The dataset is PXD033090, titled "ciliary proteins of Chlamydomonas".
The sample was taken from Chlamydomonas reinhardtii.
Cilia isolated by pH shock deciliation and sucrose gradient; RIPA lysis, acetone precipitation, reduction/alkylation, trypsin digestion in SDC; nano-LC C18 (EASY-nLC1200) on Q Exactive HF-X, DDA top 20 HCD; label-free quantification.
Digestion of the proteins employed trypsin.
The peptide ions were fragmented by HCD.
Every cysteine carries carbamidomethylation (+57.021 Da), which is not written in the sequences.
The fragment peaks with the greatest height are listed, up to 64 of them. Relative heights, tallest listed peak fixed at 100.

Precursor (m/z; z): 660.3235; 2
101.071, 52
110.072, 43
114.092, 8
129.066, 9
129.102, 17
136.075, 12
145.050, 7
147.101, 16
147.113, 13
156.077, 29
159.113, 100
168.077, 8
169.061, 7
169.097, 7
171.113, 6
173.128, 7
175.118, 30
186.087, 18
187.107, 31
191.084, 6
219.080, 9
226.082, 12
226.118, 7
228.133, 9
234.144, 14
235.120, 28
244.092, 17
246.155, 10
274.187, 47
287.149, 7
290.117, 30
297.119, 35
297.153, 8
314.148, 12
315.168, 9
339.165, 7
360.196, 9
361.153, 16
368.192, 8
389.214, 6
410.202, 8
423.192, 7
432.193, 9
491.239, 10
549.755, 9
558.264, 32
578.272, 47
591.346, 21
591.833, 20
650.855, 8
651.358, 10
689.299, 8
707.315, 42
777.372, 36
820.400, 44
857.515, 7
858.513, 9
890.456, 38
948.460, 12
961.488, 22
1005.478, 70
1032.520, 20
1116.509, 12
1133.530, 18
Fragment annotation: [(175.118, "y(1)+"), (246.155, "y(2)+"), (360.196, "y(3)+"), (491.239, "y(4)+"), (578.272, "y(5)+"), (707.315, "y(6)+"), (820.400, "y(7)+"), (948.460, "y(8)+"), (1005.478, "y(9)+"), (1133.530, "y(10)+"), (187.107, "b(2)+"), (315.168, "b(3)+"), (689.299, "y(6)-H2O+"), (1116.509, "y(10)-NH3+"), (558.264, "y(10)-H2O++"), (169.097, "b(2)-H2O+"), (297.153, "b(3)-H2O+"), (159.113, "a(2)+"), (186.087, "internal-QG"), (191.084, "internal-SM-CO"), (219.080, "internal-SM"), (228.133, "internal-VQ"), (314.148, "internal-QGQ"), (101.071, "imm Q")]
Candidates:
* SVQGQLESMNAR (0.99)
Molecular formula: C52H90N18O20S
Cleavages seen: 10 of 11
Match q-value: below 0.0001
From protein: Coiled-coil flagellar protein (MBO2, Q8S4W6)
Protein positions: 224-235
Residues the ladder does not order: S1-V2